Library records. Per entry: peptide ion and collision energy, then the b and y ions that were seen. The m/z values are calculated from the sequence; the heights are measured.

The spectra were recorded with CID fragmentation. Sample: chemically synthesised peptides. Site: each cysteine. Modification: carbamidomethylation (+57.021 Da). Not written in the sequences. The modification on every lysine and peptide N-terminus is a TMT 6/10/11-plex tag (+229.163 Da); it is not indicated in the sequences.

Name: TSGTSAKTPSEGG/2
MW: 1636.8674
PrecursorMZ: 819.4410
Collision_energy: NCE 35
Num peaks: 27
331.218 8 b1
418.250 7 b2
446.188 18 y5
452.750 2 y7++
475.271 5 b3
546.327 40 b7++
547.236 13 y6
576.319 21 b4
582.309 2 y10++
596.851 67 b8++
610.820 2 y11++
645.377 10 b9++
654.336 6 y12++
663.351 19 b5
688.893 43 b10++
734.388 19 b6
753.414 100 b11++
781.925 46 b12++
904.494 18 y7
975.531 11 y8
1062.563 17 y9
1091.646 19 b7
1163.611 9 y10
1192.694 20 b8
1220.632 13 y11
1289.747 3 b9
1307.664 7 y12

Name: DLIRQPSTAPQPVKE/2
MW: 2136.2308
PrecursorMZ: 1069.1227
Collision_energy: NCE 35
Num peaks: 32
345.197 6 b1
458.281 4 b2
505.318 10 y2
571.365 5 b3
604.387 1 y3
701.440 33 y4
718.907 4 b11++
727.466 9 b4
767.433 1 b12++
783.944 3 y12++
816.967 4 b13++
829.498 1 y5
840.486 4 y13++
855.525 8 b5
897.028 100 y14++
926.551 32 y6
995.596 50 b14++
997.588 10 y7
1039.610 4 b7
1098.636 3 y8
1140.657 5 b8
1185.668 2 y9
1211.695 16 b9
1282.720 16 y10
1308.747 1 b10
1410.779 3 y11
1436.806 19 b11
1533.859 1 b12
1566.880 3 y12
1632.927 8 b13
1679.964 1 y13
1793.048 3 y14

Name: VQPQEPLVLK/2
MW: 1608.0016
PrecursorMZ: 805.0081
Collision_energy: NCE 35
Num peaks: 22
329.239 24 b1
376.276 37 y1
399.786 2 y5++
457.297 63 b2
489.360 41 y2
528.337 2 y7++
554.350 2 b3
576.863 5 y8++
588.428 15 y3
640.892 5 y9++
682.409 17 b4
701.512 8 y4
798.565 61 y5
811.451 13 b5
908.504 4 b6
927.608 14 y6
1021.588 13 b7
1055.666 7 y7
1120.656 28 b8
1152.719 100 y8
1233.740 22 b9
1280.778 14 y9

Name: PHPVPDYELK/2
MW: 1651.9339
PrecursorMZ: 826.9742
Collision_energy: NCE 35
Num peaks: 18
376.276 13 y1
436.745 33 b6++
464.282 52 b2
489.360 22 y2
497.276 2 y6++
561.335 7 b3
618.402 5 y3
660.403 39 b4
781.466 77 y4
872.483 51 b6
896.493 2 y5
993.545 74 y6
1035.546 4 b7
1092.614 7 y7
1164.589 15 b8
1189.667 100 y8
1277.673 8 b9
1326.725 7 y9

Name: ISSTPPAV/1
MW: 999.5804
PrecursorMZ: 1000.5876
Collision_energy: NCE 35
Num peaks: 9
286.176 1 y3
383.229 22 y4
430.286 22 b2
484.277 1 y5
517.318 33 b3
571.309 1 y6
618.366 100 b4
715.419 3 b5
883.509 8 b7

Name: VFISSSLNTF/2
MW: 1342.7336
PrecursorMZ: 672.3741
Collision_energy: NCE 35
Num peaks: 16
267.134 8 y2
329.239 2 b1
381.177 3 y3
476.307 3 b2
494.261 1 y4
581.293 18 y5
589.391 100 b3
676.423 1 b4
755.357 3 y7
763.455 3 b5
850.487 5 b6
868.441 1 y8
963.571 16 b7
1015.509 1 y9
1077.614 16 b8
1178.662 2 b9